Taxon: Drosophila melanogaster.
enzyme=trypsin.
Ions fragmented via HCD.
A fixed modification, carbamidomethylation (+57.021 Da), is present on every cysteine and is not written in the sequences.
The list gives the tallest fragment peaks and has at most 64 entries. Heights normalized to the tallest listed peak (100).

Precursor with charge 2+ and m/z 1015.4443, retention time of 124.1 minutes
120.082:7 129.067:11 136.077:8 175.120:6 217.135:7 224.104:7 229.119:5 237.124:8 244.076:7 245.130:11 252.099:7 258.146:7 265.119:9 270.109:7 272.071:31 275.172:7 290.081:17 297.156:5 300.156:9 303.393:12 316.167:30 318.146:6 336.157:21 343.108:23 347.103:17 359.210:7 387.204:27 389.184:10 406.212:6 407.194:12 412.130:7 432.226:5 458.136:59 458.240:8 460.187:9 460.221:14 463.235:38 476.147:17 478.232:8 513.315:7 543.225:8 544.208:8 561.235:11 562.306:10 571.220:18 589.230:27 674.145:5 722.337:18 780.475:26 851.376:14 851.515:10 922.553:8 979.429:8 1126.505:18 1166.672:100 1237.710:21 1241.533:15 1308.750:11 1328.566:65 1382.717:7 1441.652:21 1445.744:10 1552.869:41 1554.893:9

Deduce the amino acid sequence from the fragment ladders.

The 2+ precursor at m/z 1015.4443 corresponds to a neutral mass of 2028.874 Da.

y fragments, read from the C-terminus, starting with one water and one proton (19.018):
y2 275.172: +256.154 = a gap (could be K + Q, in either order)
y3 406.212: +131.040 = M
y4 463.235: +57.023 = G
y5 562.306: +99.071 = V
y6 722.337: +160.031 = C(+57.02)
y7 851.376: +129.039 = E
y8 979.429: +128.053 = Q
y9 1126.505: +147.076 = F
y10 1241.533: +115.028 = D
y11 1328.566: +87.033 = S
y12 1441.652: +113.086 = L/I
Step from the last y ion to MH+: 588.23 = a gap (residues unknown)

For the b series, read from the N-terminus and start from a proton (1.007):
b2 290.081: +289.074 = a gap (could be C(+57.02) + E, in either order)
b ion 476.147: +186.066 = a gap (could be W, or A + D, or E + G, in either order)
b ion 589.230: +113.083 = L/I

So far the sequence reads {289.074}{186.066}LLSDFQECVGM{256.154}, with masses in place of the unread parts. Any L could be I.

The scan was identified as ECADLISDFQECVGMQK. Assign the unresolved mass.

- EC(cam): calculated 289.073, observed 289.074
- AD: calculated 186.064, observed 186.066
- QK: calculated 256.154, observed 256.154
Whole peptide: calculated 2028.859 Da, measured 2028.874.

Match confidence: 99%
Explained peaks: 275.172 y2, 406.212 y3, 463.235 y4, 562.306 y5, 722.337 y6, 851.376 y7, 979.429 y8, 1126.505 y9, 1241.533 y10, 1328.566 y11, 1441.652 y12, 290.081 b2, 476.147 b4, 589.230 b5, 258.146 y2-NH3, 389.184 y3-NH3, 272.071 b2-H2O, 343.108 b3-H2O, 458.136 b4-H2O, 571.220 b5-H2O, 561.235 a5, 229.119 internal DL, 300.156 internal ADL, 347.103 internal CAD, 460.187 internal CADL, 120.082 imm. F
Further peaks fit a co-eluting peptide: TYAAAPFAAPFAAPVAPVAAR/2 at m/z 1015.55, with 175.120 y1, 265.119 b2, 336.157 b3, 407.194 b4, 478.232 b5, 513.315 y5, 780.475 y8, 851.515 y9, 922.553 y10, 1166.672 y12, 1237.710 y13, 1308.750 y14, 1552.869 y16